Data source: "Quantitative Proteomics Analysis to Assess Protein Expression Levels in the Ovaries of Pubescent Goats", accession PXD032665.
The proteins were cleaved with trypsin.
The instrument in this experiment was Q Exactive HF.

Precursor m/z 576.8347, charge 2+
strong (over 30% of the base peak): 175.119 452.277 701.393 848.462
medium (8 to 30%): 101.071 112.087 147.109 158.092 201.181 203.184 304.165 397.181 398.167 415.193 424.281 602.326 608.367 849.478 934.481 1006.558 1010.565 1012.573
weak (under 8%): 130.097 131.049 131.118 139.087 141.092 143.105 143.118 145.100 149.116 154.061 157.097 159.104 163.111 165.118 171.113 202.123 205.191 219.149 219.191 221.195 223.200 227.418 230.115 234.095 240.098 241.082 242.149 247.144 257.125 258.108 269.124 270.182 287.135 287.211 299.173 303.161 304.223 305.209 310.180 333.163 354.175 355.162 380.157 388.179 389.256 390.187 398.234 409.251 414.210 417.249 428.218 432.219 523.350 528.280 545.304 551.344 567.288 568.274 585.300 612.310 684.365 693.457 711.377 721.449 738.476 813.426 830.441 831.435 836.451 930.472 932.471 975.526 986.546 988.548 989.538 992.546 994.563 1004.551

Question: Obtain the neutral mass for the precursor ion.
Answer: The neutral mass is 1151.655 Da, from (m/z − 1.00728) × 2.

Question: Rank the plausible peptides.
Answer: [+304.2054]-FVGLQER (confidence 0.99)

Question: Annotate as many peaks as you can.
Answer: 101.071: immonium Q; 112.087: immonium R-NH3; 158.092: y1-NH3; 175.119: y1; 270.182: int VGL; 287.135: y2-NH3; 299.173: int GLQ; 304.165: y2; 414.210: y3-H2O; 415.193: y3-NH3; 424.281: a1; 432.219: y3; 452.277: b1; 523.350: a2; 528.280: y4-NH3; 545.304: y4; 551.344: b2; 585.300: y5-NH3; 602.326: y5; 608.367: b3; 684.365: y6-NH3; 693.457: a4; 701.393: y6; 721.449: b4

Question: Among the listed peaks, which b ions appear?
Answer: b1, b2, b3 and b4.